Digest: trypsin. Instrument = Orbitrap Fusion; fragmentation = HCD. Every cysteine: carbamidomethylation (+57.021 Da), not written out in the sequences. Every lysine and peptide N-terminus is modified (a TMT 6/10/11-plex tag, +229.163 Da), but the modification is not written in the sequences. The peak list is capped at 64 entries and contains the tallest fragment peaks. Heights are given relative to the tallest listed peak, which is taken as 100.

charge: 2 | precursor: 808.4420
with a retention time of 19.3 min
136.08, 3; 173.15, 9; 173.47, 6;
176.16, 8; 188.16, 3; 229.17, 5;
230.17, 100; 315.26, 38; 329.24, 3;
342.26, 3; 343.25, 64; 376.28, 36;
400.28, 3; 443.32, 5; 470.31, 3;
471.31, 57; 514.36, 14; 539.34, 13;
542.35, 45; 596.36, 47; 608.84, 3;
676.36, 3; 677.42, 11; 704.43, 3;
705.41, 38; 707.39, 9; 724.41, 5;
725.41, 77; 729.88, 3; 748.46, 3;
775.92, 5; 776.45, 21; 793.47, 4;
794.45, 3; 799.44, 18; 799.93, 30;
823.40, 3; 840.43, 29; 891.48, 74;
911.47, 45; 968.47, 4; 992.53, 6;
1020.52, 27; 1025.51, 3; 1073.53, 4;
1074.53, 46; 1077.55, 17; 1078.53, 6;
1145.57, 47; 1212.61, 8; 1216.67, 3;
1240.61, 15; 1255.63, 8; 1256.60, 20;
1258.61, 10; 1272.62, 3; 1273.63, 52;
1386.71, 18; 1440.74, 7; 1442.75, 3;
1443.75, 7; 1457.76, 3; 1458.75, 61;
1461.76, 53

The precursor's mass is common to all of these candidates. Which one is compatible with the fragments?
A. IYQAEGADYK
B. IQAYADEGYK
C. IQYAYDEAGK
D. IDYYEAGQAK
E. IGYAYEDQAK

B = IQAYADEGYK.

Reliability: almost certain, 99%
Fragment matches: immonium Y = 136.08, cleaved tag = 230.17, a1 = 315.26, b1 = 343.25, y1 = 376.28, a2 = 443.32, b2 = 471.31, a3 = 514.36, y2 = 539.34, b3 = 542.35, y3 = 596.36, a4 = 677.42, b4 = 705.41, y4-18 = 707.39, y4 = 725.41, b5 = 776.45, precursor-18^2 = 799.44, precursor-17^2 = 799.93, y5-17 = 823.40, y5 = 840.43, b6 = 891.48, y6 = 911.47, a7 = 992.53, b7 = 1020.52, y7 = 1074.53, b8 = 1077.55, y8 = 1145.57, a9 = 1212.61, b9 = 1240.61, y9-18 = 1255.63, y9-17 = 1256.60, y9 = 1273.63